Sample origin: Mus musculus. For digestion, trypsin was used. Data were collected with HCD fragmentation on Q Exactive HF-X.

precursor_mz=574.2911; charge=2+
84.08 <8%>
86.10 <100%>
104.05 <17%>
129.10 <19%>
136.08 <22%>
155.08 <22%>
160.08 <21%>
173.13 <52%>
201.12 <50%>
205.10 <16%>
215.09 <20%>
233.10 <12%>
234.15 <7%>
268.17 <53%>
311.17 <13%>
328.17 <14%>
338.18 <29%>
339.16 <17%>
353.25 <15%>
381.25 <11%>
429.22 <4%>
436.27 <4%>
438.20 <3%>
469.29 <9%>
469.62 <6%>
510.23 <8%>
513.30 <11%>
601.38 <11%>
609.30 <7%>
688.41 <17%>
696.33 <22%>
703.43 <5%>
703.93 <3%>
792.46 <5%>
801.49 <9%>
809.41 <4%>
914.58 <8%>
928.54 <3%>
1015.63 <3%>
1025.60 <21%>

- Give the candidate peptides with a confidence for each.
  (pyro)-QNLLSVGDYR
Chance of being right: 0.99

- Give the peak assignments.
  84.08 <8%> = n/a
86.10 <100%> = Imm-L/I
104.05 <17%> = n/a
129.10 <19%> = n/a
136.08 <22%> = Imm-Y
155.08 <22%> = n/a
160.08 <21%> = n/a
173.13 <52%> = n/a
201.12 <50%> = n/a
205.10 <16%> = n/a
215.09 <20%> = n/a
233.10 <12%> = n/a
234.15 <7%> = n/a
268.17 <53%> = n/a
311.17 <13%> = a3
328.17 <14%> = n/a
338.18 <29%> = y2
339.16 <17%> = b3
353.25 <15%> = n/a
381.25 <11%> = n/a
429.22 <4%> = n/a
436.27 <4%> = n/a
438.20 <3%> = n/a
469.29 <9%> = n/a
469.62 <6%> = n/a
510.23 <8%> = y4
513.30 <11%> = n/a
601.38 <11%> = n/a
609.30 <7%> = y5
688.41 <17%> = n/a
696.33 <22%> = y6
703.43 <5%> = n/a
703.93 <3%> = n/a
792.46 <5%> = n/a
801.49 <9%> = n/a
809.41 <4%> = y7
914.58 <8%> = n/a
928.54 <3%> = n/a
1015.63 <3%> = n/a
1025.60 <21%> = n/a
Looks chimeric with: MTLISPLMLK [z=2] - b2 233.10, y5 601.38, y6 688.41, y7 801.49, y8 914.58, y9 1015.63